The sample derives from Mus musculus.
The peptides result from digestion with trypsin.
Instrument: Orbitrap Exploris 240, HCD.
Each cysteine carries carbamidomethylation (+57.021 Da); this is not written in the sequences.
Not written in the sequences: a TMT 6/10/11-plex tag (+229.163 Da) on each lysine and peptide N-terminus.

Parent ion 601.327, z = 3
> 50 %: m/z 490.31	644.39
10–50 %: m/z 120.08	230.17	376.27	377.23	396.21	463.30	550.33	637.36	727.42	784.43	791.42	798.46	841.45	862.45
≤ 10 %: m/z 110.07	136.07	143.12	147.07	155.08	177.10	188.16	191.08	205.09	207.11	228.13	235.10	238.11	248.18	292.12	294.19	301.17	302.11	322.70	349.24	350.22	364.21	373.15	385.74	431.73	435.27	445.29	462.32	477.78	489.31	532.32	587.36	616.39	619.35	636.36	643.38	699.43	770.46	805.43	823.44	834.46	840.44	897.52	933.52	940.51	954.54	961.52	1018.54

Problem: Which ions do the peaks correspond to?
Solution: {"376.27": "y1", "463.30": "y2", "550.33": "y3", "637.36": "y4", "784.43": "y5", "841.45": "y6", "940.51": "y7", "377.23": "b1", "490.31": "b2", "587.36": "b3", "644.39": "b4", "791.42": "b5", "862.45": "b6", "961.52": "b7", "1018.54": "b8", "445.29": "y2-H2O", "532.32": "y3-H2O", "619.35": "y4-H2O", "823.44": "y6-H2O", "727.42": "b5-CH4SO", "798.46": "b6-CH4SO", "897.52": "b7-CH4SO", "954.54": "b8-CH4SO", "349.24": "a1", "462.32": "a2", "616.39": "a4", "834.46": "a6", "933.52": "a7", "155.08": "int(PG)", "177.10": "int(GF-CO)", "205.09": "int(GF)", "207.11": "int(FS-CO)", "228.13": "int(AVG)", "235.10": "int(FS)", "292.12": "int(GFS)", "302.11": "int(PGM(ox))", "373.15": "int(PGM(ox)A)", "120.08": "imm. F", "230.17": "cleaved tag"}

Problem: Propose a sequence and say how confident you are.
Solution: FLPGM(ox)AVGFSSSK
Reliability: confident

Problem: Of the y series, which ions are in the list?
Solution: y1, y2, y3, y4, y5, y6 and y7.

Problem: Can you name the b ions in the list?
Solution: b1, b2, b3, b4, b5, b6, b7 and b8.

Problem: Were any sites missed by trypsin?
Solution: None.

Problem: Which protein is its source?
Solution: Spermidine synthase (Srm, Q64674), residues 136 to 148.